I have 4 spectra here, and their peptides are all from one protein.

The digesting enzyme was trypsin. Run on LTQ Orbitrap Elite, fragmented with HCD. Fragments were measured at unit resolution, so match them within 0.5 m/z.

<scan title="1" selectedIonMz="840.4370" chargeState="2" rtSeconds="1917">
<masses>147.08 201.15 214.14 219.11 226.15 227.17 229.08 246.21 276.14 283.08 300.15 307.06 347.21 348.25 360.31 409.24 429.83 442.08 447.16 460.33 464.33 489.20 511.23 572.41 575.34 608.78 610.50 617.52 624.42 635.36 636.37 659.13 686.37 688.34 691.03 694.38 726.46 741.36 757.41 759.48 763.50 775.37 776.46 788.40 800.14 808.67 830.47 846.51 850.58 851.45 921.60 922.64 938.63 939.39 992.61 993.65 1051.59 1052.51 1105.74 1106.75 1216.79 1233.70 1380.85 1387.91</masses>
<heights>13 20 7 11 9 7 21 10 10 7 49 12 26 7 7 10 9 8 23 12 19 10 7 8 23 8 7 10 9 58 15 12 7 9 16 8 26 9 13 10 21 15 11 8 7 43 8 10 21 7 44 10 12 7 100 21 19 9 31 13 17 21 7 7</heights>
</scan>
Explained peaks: 147.08 [y1 +K], 246.21 [y2 +V], 409.24 [y3 +Y], 635.36 [y5 +PE], 763.50 [y6 +K], 850.58 [y7 +S], 921.60 [y8 +A], 992.61 [y9 +A], 1105.74 [y10 +I], 1233.70 [y11 +Q], 1380.85 [y12 +M[Oxidation]], 691.03 [y12^2], 726.46 [y13^2 +A], 229.08 [b2 +DI], 300.15 [b3 +A], 447.16 [b4 +M[Oxidation]], 575.34 [b5 +Q], 688.34 [b6 +I], 759.48 [b7 +A], 830.47 [b8 +A], 1216.79 [y11-17], 283.08 [b3-17], 741.36 [b7-18], 201.15 [a2], 636.37 [y5 13C], 851.45 [y7 13C], 922.64 [y8 13C], 993.65 [y9 13C], 1106.75 [y10 13C]
Leading candidate: DIAM[Oxidation]QIAASKPEYVK
ID confidence: almost certain

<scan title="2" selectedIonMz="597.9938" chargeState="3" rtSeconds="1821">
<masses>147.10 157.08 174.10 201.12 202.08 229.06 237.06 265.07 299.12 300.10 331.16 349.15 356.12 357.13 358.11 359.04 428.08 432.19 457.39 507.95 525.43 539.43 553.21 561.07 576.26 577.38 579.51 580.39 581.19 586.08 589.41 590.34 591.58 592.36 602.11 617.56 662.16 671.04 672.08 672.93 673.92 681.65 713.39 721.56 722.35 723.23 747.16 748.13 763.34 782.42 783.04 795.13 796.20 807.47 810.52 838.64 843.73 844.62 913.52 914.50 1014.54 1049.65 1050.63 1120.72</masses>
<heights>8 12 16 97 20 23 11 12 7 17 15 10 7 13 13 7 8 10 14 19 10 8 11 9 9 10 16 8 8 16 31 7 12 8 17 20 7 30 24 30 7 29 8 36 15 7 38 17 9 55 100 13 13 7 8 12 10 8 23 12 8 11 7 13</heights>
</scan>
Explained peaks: 147.10 [y1 +K], 763.34 [y6], 1049.65 [y9 +ASK], 525.43 [y9^2], 1120.72 [y10 +A], 561.07 [y10^2], 617.56 [y11^2 +I], 681.65 [y12^2 +Q], 747.16 [y13^2 +M], 782.42 [y14^2 +A], 229.06 [b2 +DI], 300.10 [b3 +A], 356.12 [y3-18], 357.13 [y3-17], 201.12 [a2], 1050.63 [y9 13C]
Leading candidate: DIAMQIAASKPEYVKK
ID confidence: almost certain

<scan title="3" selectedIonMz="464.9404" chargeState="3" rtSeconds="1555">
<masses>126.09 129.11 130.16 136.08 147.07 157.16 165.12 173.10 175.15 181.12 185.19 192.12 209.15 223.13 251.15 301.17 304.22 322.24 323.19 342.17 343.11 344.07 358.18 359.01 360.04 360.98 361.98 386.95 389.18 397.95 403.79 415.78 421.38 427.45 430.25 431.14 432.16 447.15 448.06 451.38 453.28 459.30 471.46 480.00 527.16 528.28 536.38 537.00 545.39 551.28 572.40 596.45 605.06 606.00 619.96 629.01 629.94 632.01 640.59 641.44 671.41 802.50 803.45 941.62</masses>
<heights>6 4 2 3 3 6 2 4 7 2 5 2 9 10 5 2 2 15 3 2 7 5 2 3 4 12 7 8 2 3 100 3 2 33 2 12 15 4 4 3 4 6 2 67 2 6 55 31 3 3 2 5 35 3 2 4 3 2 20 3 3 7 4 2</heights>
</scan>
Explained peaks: 175.15 [y1 +R], 223.13 [y3^2 +IR], 545.39 [y4 +T], 386.95 [y6^2 +NI], 451.38 [y7^2 +E], 480.00 [y8^2 +G], 536.38 [y9^2 +I], 605.06 [y10^2 +H], 403.79 [y10^3], 640.59 [y11^2 +A], 427.45 [y11^3], 185.19 [b2 +IA], 322.24 [b3 +H], 304.22 [b3-18], 209.15 [b4-18^2]
Leading candidate: IAHIGENITIRR
ID confidence: almost certain

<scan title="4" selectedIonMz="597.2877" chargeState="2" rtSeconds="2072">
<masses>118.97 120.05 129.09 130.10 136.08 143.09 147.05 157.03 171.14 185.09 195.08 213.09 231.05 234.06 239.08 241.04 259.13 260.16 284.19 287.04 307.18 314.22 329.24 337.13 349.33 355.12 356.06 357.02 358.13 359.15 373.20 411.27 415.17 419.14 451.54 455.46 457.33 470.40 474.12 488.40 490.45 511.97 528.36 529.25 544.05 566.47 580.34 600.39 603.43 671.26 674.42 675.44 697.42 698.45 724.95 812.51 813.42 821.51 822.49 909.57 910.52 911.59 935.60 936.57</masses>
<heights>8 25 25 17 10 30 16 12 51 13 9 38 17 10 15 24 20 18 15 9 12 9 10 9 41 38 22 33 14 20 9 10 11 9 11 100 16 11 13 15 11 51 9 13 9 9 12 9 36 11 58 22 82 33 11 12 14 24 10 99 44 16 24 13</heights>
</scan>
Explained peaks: 147.05 [y1 +K], 359.15 [y3 +VL], 488.40 [y4 +E], 603.43 [y5 +D], 674.42 [y6 +A], 821.51 [y7 +F], 411.27 [y7^2], 935.60 [y8 +N], 259.13 [b2 +EE], 373.20 [b3 +N], 129.09 [y1-18], 470.40 [y4-18], 241.04 [b2-18], 355.12 [b3-18], 231.05 [a2], 120.05 [Imm-F], 675.44 [y6 13C], 822.49 [y7 13C], 936.57 [y8 13C]
Leading candidate: EENFADEVLK
ID confidence: almost certain

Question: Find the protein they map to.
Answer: Elongation factor Ts (tsf, B8I6D3, Ruminiclostridium cellulolyticum).

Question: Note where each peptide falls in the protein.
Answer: DIAMQIAASKPEYVK (95-109), DIAMQIAASKPEYVKK (95-110), IAHIGENITIRR (177-188), EENFADEVLK (202-211).

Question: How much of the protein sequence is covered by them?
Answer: 38 of 215 residues (18%).